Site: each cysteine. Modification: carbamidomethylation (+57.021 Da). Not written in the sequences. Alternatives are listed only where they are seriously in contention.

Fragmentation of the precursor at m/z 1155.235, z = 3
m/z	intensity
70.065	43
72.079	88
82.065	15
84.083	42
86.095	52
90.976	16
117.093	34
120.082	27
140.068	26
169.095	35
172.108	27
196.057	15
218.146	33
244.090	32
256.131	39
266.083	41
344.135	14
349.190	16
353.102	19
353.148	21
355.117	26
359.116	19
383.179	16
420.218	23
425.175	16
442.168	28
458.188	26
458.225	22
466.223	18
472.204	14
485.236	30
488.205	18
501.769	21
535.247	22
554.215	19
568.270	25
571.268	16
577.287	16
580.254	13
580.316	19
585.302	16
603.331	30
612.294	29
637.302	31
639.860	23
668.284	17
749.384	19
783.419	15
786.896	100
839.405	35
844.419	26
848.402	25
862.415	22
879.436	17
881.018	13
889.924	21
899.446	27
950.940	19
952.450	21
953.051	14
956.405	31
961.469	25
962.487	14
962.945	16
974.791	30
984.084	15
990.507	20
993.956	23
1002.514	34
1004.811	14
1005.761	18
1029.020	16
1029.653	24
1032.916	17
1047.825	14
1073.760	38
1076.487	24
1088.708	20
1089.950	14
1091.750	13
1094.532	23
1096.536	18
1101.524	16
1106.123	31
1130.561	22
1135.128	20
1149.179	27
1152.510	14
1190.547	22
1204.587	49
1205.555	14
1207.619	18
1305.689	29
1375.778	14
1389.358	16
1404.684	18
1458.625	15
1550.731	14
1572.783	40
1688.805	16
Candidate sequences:
* LNNLFYNVEVVEDAGVDPASIDSPSALVDAMAK - 90%
Monoisotopic mass: 3462.6865 Da
Bond coverage: 10 of 32
From protein: Carbohydrate ABC transporter substrate-binding protein (HFX_2896, I3R8K6)
Location: 186-218
Taxon: Haloferax mediterranei
Neutral mass: 3462.683 Da
Stretches of unproven order: L1-N7, V8-V11, E12-V16, P18-A19, S20-I21, D22-S23, P24-V28, D29-A30, A32-K33
Peak assignments: 786.896 -> y16^2, 72.079 -> immonium V, 86.095 -> immonium L/I, 1204.587 -> y12, 70.065 -> immonium P, 1572.783 -> y16, 1002.514 -> y10, 218.146 -> y2, 244.090 -> internal DAG, 1305.689 -> b11, 120.082 -> immonium F, 844.419 -> y17^2, 961.469 -> b8-NH3, 862.415 -> b7-NH3, 535.247 -> y5, 501.769 -> y10^2, 1404.684 -> y14, 879.436 -> b7, 349.190 -> y3, 571.268 -> internal PASIDS, 585.302 -> b5-NH3

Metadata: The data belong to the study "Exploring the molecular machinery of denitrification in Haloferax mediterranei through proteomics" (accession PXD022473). The analysed material came from Haloferax mediterranei ATCC 33500. Experimental condition: strain: R-4 (ATCC 33500); material: membrane fraction (detergent micelles); genotype: wild type; treatment: anaerobic with 50 mM nitrate (denitrifying); time: 6 days anaerobic incubation; medium: 20% salt water with 0.5% yeast extract; extract: Triton X-100 solubilised membrane proteins; method: reversed-phase peptide LC, positive ESI QTOF, Auto MS/MS. The protease here was trypsin. MS/MS fragmentation: CID.